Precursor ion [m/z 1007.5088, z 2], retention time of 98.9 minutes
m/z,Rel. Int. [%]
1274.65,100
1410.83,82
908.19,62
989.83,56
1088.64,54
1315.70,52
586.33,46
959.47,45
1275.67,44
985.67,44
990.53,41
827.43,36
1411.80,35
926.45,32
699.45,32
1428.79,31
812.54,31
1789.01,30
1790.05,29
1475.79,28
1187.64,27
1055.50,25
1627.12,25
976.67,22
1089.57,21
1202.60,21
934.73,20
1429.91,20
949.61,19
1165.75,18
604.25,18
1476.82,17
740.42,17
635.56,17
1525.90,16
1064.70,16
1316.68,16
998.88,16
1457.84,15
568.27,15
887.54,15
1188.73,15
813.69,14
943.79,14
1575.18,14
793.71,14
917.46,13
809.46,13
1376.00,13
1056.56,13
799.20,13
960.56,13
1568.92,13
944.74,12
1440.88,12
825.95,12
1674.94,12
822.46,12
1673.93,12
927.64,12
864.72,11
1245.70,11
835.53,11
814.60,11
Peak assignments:
| m/z | ion |
|---|---|
| 586.33 | y5 |
| 699.45 | y6 +L |
| 812.54 | y7 +L |
| 959.47 | y8 +F |
| 1088.64 | y9 +E |
| 1187.64 | y10 +V |
| 1274.65 | y11 +S |
| 1410.83 | y12 +K(+8.01) |
| 1525.90 | y13 +D |
| 864.72 | y15 2+ +TT |
| 908.19 | y16 2+ +S |
| 943.79 | y17 2+ +A |
| 604.25 | b7 |
| 740.42 | b8 +K(+8.01) |
| 827.43 | b9 +S |
| 926.45 | b10 +V |
| 1055.50 | b11 +E |
| 1202.60 | b12 +F |
| 1315.70 | b13 +L |
| 1428.79 | b14 +L |
| 1673.93 | b16 +NM |
| 1789.01 | b17 +D |
| 568.27 | y5-H2O |
| 809.46 | b9-H2O |
| 813.69 | y7 M+1 |
| 927.64 | b10 M+1 |
| 960.56 | y8 M+1 |
| 1056.56 | b11 M+1 |
| 1089.57 | y9 M+1 |
| 1188.73 | y10 M+1 |
| 1275.67 | y11 M+1 |
| 1316.68 | b13 M+1 |
| 1411.80 | y12 M+1 |
| 1429.91 | b14 M+1 |
| 1674.94 | b16 M+1 |
| 1790.05 | b17 M+1 |
Ranked matches: {"AGASTTDK(+8.01)SVEFLLNMDAK(+8.01)": "high, 99%"}
Modified residues: a heavy SILAC label on K8 and a heavy SILAC label on K19; Explained intensity: 67%; Bond coverage: 14 of 18; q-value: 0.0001; Protein: Probable manganese-dependent inorganic pyrophosphatase (ppaC, P65752); Residues: 187-205; Protein's organism: Staphylococcus aureus; Observed mass: 2013.003 Da; Stretches of unproven order: A1-G2, N15-M16, A18-K19

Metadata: The sample is from Staphylococcus aureus subsp. aureus str. Newman. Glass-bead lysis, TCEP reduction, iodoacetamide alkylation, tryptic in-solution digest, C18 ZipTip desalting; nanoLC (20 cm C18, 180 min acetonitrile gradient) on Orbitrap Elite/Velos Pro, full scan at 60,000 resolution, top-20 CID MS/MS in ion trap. Protein cleavage by trypsin. Fragmentation technique: CID. Expect fragment mass errors of up to 0.5 m/z.